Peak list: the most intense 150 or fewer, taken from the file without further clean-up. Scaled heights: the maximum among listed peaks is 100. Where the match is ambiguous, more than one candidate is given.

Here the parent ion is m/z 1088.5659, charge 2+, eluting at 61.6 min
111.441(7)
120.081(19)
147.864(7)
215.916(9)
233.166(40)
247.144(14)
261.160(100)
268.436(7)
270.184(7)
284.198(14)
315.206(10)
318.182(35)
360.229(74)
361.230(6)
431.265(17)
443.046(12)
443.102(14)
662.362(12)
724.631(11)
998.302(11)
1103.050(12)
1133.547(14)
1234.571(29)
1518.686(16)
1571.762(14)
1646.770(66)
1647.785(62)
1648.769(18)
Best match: LFVAVPSLDTPVC[Carbamidomethyl]DMEVRK
Confidence: 0.90
Modifications: carbamidomethylation on C13; Cleavages seen: 7 of 18; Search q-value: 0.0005; Precursor neutral mass: 2175.117 Da; Residues whose order the peaks leave open: L1-F2, P6-D9, P11-D14, M15-K19
Ion assignments: y5 662.362 | y9 1133.547 | y10 1234.571 | y14 1646.770 | b2 261.160 | b3 360.229 | b4 431.265 | a2 233.166 | internal FV 247.144 | internal FVA 318.182 | immonium F 120.081 | b3 M+1 361.230 | y14 M+1 1647.785

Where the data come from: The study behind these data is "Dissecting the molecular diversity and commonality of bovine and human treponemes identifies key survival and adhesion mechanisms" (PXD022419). The digest was prepared with trypsin. Instrument: Q Exactive.